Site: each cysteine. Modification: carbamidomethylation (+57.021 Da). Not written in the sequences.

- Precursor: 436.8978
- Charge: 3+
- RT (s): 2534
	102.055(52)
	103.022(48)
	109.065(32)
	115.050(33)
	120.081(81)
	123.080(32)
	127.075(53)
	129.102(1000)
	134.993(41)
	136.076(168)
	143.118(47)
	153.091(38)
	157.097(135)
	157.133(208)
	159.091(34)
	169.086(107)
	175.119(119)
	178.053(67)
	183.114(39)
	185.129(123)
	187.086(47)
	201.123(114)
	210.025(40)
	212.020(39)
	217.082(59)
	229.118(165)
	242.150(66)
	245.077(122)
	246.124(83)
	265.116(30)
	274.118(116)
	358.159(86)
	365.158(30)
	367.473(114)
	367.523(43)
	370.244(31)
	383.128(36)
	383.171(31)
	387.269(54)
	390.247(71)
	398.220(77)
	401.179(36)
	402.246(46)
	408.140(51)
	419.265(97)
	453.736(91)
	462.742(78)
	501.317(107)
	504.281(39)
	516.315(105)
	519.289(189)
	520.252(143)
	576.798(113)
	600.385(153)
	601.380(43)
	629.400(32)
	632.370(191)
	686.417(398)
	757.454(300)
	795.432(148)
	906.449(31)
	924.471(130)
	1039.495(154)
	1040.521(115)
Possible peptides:
#1 GVIDEYLERSK - near certain, 99%
Precursor error: -0.4 ppm
Explained intensity: 50%
Bond coverage: 7 of 10
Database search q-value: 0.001
Observed mass: 1307.672 Da
Matched peaks: imm E = 102.055, y2-NH3++ = 109.065, a2 = 129.102, imm Y = 136.076, b2 = 157.097, int(ID-CO) = 201.123, int(DE-CO) = 217.082, int(ID) = 229.118, int(DE) = 245.077, int(IDE) = 358.159, y3 = 390.247, y6++ = 398.220, int(DEY) = 408.140, y7-H2O++ = 453.736, y7++ = 462.742, y4 = 519.289, y8++ = 520.252, y9++ = 576.798, y5 = 632.370, y6 = 795.432, y7 = 924.471, y8 = 1039.495

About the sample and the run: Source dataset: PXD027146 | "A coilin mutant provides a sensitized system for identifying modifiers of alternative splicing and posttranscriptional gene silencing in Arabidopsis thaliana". Sample organism: Arabidopsis thaliana. Sample conditions: strain: Col-0; material: seedlings; time: 2 weeks old. The protease here was trypsin. Precursors were fragmented using HCD; instrument: Q Exactive.